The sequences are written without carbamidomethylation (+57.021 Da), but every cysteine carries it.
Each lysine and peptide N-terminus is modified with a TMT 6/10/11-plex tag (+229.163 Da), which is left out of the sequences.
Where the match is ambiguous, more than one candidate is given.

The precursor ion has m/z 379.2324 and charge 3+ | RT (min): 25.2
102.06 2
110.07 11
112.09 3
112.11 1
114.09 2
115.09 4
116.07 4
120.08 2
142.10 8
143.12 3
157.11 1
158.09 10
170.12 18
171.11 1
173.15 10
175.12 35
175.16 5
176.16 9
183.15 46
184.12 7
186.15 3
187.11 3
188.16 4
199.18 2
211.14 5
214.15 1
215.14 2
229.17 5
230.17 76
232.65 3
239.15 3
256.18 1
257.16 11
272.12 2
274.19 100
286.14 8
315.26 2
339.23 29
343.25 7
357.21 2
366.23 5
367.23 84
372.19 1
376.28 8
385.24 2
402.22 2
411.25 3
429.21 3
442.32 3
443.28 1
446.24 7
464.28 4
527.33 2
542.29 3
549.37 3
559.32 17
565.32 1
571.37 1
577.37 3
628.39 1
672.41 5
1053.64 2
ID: HPIIGDVR
Posterior probability: 99%
Other possibilities: nothing close
Modifications: only the fixed ones
Chemical formula: C48[13C]4H87N14[15N]O13
Calculated monoisotopic mass: 1134.6712 Da
Error: +3.6 ppm
Share of listed intensity explained: 78%
Cleavages seen: 6 of 7
Organism: Mus musculus
Precursor neutral mass: 1134.675 Da
Order not shown by the fragments: G5-D6
Peak assignments: y2 274.19, b1 367.23, cleaved tag 230.17, internal-PI-CO 183.15, y1 175.12, a1 339.23, y5 559.32, y2-NH3 257.16, immonium H 110.07, y1-NH3 158.09, internal-IGD 286.14, b1²⁺ 184.12, y4 446.24, y6 672.41, internal-PI 211.14, b2 464.28, b3 577.37, internal-IG-CO 143.12, immonium R-NH3 112.09, y4-NH3 429.21, b2²⁺ 232.65, a3 549.37, y5-NH3 542.29, internal-GDV 272.12, y2-H2O 256.18, internal-IG 171.11, y1-H2O 157.11, y3-NH3 372.19

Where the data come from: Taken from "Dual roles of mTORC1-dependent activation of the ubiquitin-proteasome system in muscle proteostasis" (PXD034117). Sampled organism(s): Mus musculus. Conditions of this sample: material: skeletal muscle. Proteolytic enzyme: trypsin. Instrument = Q Exactive HF.